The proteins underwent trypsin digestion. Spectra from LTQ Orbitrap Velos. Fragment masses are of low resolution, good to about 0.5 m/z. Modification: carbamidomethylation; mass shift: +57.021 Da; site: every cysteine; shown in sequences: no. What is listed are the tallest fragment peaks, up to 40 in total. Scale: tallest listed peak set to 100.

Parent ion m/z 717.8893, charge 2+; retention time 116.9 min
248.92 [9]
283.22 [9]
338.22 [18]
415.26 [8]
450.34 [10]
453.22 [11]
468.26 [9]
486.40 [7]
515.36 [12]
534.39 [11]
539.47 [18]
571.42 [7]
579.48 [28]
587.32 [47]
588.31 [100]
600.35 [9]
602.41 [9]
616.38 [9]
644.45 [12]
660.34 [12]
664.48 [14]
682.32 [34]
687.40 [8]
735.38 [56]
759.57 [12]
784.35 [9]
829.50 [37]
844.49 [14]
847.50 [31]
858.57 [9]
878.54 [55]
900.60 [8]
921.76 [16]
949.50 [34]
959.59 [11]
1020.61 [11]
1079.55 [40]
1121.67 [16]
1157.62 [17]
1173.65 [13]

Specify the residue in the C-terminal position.
It is arginine (R).

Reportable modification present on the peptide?
Yes, methylation on E7.

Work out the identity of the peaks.
588.31 → y(6)
735.38 → y(7)
878.54 → y(8)
949.50 → y(9)
1020.61 → y(10)
1121.67 → y(11)
415.26 → b(4)
486.40 → b(5)
847.50 → b(8)
1173.65 → b(12)
571.42 → y(6)-NH3
468.26 → b(5)-H2O
539.47 → b(6)-H2O
682.32 → b(7)-H2O
829.50 → b(8)-H2O

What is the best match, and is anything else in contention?
TIVTAAE(+14.02)FPGTASR (confidence 0.90)

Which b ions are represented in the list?
b4, b5, b8 and b12.

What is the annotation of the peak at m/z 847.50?
m/z 847.50: b(8), the first 8 residues (TIVTAAEF), charge 1+.

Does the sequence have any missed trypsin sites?
Missed cleavages: none.